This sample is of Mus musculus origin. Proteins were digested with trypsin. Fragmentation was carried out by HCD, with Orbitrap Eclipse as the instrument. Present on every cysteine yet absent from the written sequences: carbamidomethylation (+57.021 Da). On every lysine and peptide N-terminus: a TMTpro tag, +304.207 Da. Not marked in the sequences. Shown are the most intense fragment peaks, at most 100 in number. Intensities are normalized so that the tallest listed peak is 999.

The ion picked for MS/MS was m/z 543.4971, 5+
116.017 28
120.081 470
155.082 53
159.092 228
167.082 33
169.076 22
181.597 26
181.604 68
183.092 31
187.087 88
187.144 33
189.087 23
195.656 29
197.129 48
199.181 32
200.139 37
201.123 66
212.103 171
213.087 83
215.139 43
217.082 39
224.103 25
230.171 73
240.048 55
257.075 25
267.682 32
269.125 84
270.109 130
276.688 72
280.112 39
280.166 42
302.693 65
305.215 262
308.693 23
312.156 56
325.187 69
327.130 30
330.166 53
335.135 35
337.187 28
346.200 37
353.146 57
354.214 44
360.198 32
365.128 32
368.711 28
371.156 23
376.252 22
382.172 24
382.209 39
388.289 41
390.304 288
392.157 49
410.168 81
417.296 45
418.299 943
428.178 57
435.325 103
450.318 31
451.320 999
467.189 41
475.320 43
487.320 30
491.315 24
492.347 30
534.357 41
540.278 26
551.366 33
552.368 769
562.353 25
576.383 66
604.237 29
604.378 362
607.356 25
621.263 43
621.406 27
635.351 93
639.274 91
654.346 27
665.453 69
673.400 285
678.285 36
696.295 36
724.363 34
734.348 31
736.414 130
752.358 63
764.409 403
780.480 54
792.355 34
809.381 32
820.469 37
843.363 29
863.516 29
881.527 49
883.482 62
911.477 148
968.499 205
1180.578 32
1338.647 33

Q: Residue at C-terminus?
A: K, that is, lysine.

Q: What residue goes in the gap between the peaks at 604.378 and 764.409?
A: The peaks are 160.031 apart, matching cysteine (C) with carbamidomethylation with residue mass 160.031.

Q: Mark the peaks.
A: 451.320 = y1; 552.368 = y2; 276.688 = y2²⁺; 665.453 = y3; 780.480 = y4; 881.527 = y5; 418.299 = b1; 604.378 = b2; 764.409 = b3; 911.477 = b4; 968.499 = b5; 1180.578 = b7; 1338.647 = b9; 534.357 = y2-H2O; 267.682 = y2-H2O²⁺; 863.516 = y5-H2O; 390.304 = a1; 576.383 = a2; 736.414 = a3; 883.482 = a4; 155.082 = GP internal; 187.144 = LT-CO internal; 189.087 = TD-CO internal; 197.129 = LT-H2O internal; 212.103 = PN internal; 213.087 = PD internal; 215.139 = LT internal; 217.082 = TD internal; 269.125 = GPN internal; 270.109 = GPD internal; 312.156 = LTD-H2O internal; 325.187 = PNI internal; 327.130 = GPDG internal; 330.166 = LTD internal; 365.128 = CFG internal; 371.156 = PDGT internal; 382.209 = GPNI internal; 428.178 = PDGTG internal; 654.346 = PNILTD internal; 120.081 = Imm-F; 159.092 = Imm-W; 305.215 = intact tag

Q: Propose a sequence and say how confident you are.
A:
1. IWCFGPDGTGPNILTDITK - 99%